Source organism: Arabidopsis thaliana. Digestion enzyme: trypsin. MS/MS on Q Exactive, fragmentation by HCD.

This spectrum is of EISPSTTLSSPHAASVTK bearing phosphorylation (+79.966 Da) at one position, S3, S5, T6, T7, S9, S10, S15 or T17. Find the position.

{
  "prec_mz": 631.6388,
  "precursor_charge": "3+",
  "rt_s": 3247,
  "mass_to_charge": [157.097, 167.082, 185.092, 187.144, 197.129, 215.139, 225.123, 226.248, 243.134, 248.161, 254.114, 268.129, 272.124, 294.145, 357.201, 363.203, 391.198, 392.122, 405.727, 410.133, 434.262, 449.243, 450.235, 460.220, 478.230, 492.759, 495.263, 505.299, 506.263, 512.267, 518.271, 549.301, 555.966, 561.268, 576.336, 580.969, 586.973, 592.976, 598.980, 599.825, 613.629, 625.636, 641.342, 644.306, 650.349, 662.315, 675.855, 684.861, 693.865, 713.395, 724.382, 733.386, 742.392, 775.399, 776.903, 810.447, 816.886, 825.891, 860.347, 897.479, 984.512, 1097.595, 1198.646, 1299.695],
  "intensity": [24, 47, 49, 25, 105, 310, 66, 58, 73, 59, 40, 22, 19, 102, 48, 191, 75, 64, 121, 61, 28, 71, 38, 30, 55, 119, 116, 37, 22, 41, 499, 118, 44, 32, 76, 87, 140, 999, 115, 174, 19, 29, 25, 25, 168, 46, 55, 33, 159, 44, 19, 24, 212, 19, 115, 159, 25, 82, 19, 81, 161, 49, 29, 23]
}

The location is S3: EIS(+79.97)PSTTLSSPHAASVTK. It is S3, and not S5, that fits b3 at 410.133, y14^2+ at 693.865 and y15^2+ at 742.392. S3, not T6, is consistent with y13^2+ at 650.349, y14^2+ at 693.865 and y15^2+ at 742.392. Placement on S3 fits y12^2+ at 599.825, y13^2+ at 650.349 and y15^2+ at 742.392; placement on T7 does not.

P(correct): 99%
Peak labels: y2 at 248.161, y4 at 434.262, y5 at 505.299, y6 at 576.336, y7 at 713.395, y7^2+ at 357.201, y8 at 810.447, y8^2+ at 405.727, y9 at 897.479, y9^2+ at 449.243, y10 at 984.512, y10^2+ at 492.759, y11 at 1097.595, y11^2+ at 549.301, y12 at 1198.646, y12^2+ at 599.825, y13 at 1299.695, y13^2+ at 650.349, y14^2+ at 693.865, y15^2+ at 742.392, y15^3+ at 495.263, y16^2+ at 825.891, b2 at 243.134, b3 at 410.133, y13-18^2+ at 641.342, y14-18^2+ at 684.861, y15-18^2+ at 733.386, y16-98^2+ at 776.903, y16-18^2+ at 816.886, b2-18 at 225.123, b3-18 at 392.122, a2 at 215.139, precursor-98^3+ at 598.980, precursor-18^3+ at 625.636, int(PS-28) at 157.097, int(PS-18) at 167.082, int(PS) at 185.092, int(SSP-18) at 254.114, int(SSP) at 272.124